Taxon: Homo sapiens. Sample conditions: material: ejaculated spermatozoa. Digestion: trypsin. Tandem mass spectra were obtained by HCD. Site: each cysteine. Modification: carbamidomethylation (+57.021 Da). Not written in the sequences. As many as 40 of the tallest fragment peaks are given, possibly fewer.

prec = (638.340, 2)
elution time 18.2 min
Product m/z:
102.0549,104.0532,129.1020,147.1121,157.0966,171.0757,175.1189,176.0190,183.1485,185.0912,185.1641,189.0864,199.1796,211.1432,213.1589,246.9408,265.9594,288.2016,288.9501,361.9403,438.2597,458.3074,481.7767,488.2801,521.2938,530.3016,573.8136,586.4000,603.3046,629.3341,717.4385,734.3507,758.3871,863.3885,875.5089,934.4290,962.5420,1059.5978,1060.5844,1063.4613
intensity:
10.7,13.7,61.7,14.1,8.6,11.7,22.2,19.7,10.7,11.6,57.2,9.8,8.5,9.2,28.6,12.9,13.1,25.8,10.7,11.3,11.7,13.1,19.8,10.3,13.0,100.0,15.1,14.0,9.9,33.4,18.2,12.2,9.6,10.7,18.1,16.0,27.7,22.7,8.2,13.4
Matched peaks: a1 (102.0549), imm M (104.0532), internal SP-CO (157.0966), y1 (175.1189), internal SP (185.0912), internal VL-CO (185.1641), a2 (189.0864), internal VL (213.1589), y2 (288.2016), y8 2+ (438.2597), y4 (458.3074), y9 2+ (481.7767), y10-H2O 2+ (521.2938), y10 2+ (530.3016), y11 2+ (573.8136), y5 (586.4000), parent-H2O 2+ (629.3341), y6 (717.4385), y8 (875.5089), y9 (962.5420), y10 (1059.5978)
Candidates, best first: {"ESPSGTMKAVLR": "near certain"}
Calculated mass: 1274.6653 Da
Bond coverage: 9 of 11
Protein match: Acylamino-acid-releasing enzyme (APEH, P13798)
Protein's organism: Homo sapiens
Order not shown by the fragments: G5-T6, A9-V10